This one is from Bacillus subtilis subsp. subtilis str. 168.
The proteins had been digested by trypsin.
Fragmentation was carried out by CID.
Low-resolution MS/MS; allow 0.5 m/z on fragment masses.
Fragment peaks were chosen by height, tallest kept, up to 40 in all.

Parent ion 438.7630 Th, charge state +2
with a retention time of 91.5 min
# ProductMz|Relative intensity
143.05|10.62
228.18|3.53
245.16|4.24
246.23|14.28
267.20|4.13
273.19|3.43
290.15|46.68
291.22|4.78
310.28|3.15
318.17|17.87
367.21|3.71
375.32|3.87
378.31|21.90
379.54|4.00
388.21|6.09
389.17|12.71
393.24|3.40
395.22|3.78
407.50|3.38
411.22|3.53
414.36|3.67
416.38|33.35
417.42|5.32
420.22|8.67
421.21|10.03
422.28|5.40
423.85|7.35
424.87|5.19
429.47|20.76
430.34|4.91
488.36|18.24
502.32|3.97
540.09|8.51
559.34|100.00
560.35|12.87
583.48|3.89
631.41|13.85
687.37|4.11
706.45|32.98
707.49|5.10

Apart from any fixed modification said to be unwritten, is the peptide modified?
Yes. What should be reported: carbamidomethylation on the N-terminus.

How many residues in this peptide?
Residues: 7.

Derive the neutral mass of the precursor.
875.511 Da, the result of (m/z minus 1.00728) times 2.

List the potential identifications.
(cam)-LFALEVK - 85%

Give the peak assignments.
143.05 -> a1; 228.18 -> y2-H2O; 246.23 -> y2; 290.15 -> a2; 318.17 -> b2; 375.32 -> y3; 389.17 -> b3; 488.36 -> y4; 502.32 -> b4; 559.34 -> y5; 560.35 -> y5 iso1; 631.41 -> b5; 706.45 -> y6; 707.49 -> y6 iso1

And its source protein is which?
Surfactin synthase subunit 1 (srfAA, P27206), residues 956 to 962.

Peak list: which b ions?
b2, b3, b4 and b5.

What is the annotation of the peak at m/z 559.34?
It is y5 at m/z 559.34: the last 5 residues (ALEVK), charge 1+.